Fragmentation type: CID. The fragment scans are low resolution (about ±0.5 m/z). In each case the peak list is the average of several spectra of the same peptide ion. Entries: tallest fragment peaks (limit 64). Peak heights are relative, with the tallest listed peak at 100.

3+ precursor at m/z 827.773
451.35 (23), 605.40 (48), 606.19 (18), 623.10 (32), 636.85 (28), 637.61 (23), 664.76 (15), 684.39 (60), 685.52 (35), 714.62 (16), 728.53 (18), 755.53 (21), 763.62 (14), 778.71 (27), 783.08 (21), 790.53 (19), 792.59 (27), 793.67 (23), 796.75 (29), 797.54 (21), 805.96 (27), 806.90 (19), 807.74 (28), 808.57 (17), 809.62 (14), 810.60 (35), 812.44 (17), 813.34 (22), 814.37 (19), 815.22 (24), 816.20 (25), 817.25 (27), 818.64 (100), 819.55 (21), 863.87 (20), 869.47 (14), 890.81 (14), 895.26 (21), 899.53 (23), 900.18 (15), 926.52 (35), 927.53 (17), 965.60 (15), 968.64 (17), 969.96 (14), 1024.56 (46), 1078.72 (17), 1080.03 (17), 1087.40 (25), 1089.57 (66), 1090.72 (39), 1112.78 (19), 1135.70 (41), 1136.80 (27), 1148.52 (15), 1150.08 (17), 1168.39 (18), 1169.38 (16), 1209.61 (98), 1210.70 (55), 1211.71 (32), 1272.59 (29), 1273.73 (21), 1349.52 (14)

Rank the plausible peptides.
[+304.2054]-LQFGGGTLGHPWGNAPGAVANR
ID confidence: 99%

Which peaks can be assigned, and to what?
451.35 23 none
605.40 48 y12++
606.19 18 none
623.10 32 none
636.85 28 b10++
637.61 23 none
664.76 15 none
684.39 60 y7
685.52 35 none
714.62 16 none
728.53 18 none
755.53 21 y8
763.62 14 none
778.71 27 b12++
783.08 21 none
790.53 19 none
792.59 27 none
793.67 23 none
796.75 29 none
797.54 21 none
805.96 27 none
806.90 19 none
807.74 28 none
808.57 17 none
809.62 14 none
810.60 35 none
812.44 17 none
813.34 22 none
814.37 19 none
815.22 24 none
816.20 25 none
817.25 27 none
818.64 100 none
819.55 21 none
863.87 20 none
869.47 14 y9
890.81 14 none
895.26 21 y19++
899.53 23 b15++
900.18 15 none
926.52 35 y10
927.53 17 y10 iso1
965.60 15 b7
968.64 17 y20++
969.96 14 none
1024.56 46 none
1078.72 17 b8
1080.03 17 none
1087.40 25 none
1089.57 66 none
1090.72 39 none
1112.78 19 none
1135.70 41 b9
1136.80 27 b9 iso1
1148.52 15 none
1150.08 17 none
1168.39 18 none
1169.38 16 none
1209.61 98 y12
1210.70 55 y12 iso1
1211.71 32 none
1272.59 29 none
1273.73 21 none
1349.52 14 none

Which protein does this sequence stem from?
Ribulose bisphosphate carboxylase large chain (rbcL, O03042), residues 400 to 421.

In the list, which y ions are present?
y7, y8, y9, y10, y12, y19 and y20.

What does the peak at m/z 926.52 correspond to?
m/z: 926.52 | Ion: y10 | Description: the last 10 residues (GNAPGAVANR), charge 1+

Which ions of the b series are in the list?
b7, b8, b9, b10, b12 and b15.